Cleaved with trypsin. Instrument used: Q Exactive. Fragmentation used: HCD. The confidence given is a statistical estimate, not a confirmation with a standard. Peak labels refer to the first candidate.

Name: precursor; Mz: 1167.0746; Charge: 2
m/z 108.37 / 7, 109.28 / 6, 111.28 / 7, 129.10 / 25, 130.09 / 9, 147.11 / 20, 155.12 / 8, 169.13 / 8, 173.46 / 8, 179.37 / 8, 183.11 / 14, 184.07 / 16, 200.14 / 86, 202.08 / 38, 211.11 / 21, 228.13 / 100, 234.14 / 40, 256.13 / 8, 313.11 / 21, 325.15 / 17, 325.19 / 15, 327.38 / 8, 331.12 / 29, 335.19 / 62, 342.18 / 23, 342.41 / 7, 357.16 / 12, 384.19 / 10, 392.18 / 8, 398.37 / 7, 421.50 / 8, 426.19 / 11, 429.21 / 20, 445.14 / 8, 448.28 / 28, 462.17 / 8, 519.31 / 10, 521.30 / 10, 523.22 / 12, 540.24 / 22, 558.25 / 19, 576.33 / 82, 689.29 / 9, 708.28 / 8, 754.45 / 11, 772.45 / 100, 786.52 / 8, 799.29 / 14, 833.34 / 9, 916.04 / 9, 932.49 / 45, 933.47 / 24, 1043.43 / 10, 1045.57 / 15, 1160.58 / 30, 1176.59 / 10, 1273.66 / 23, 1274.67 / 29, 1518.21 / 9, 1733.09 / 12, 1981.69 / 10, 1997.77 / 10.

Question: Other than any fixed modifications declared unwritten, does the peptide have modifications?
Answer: Yes, it is modified: carbamidomethylation on C14.

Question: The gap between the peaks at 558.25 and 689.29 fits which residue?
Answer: The match is methionine (M): gap 131.04, residue mass 131.04.

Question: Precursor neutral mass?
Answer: First m/z − 1.00728, then × 2: 2332.135 Da.

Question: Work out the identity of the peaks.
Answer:
y1-H2O	129.10
y1-NH3	130.09
y1	147.11
internal-NS-H2O	184.07
a2	200.14
internal-NS	202.08
b2-NH3	211.11
b2	228.13
y2	234.14
internal-NSE-H2O	313.11
b3-NH3	325.15
internal-PVGA	325.19
internal-NSE	331.12
y3	335.19
b3	342.18
internal-C[+57.0215]PV	357.16
b4	429.21
y4	448.28
y5	519.31
b5-H2O	540.24
b5	558.25
y6	576.33
b6	689.29
y8-H2O	754.45
y8	772.45
b8	833.34
y9	932.49
b10-NH3	1043.43
y10	1045.57

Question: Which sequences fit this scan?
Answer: NINSEMSGNIIDLC[+57.0215]PVGALTSK
Estimated confidence: high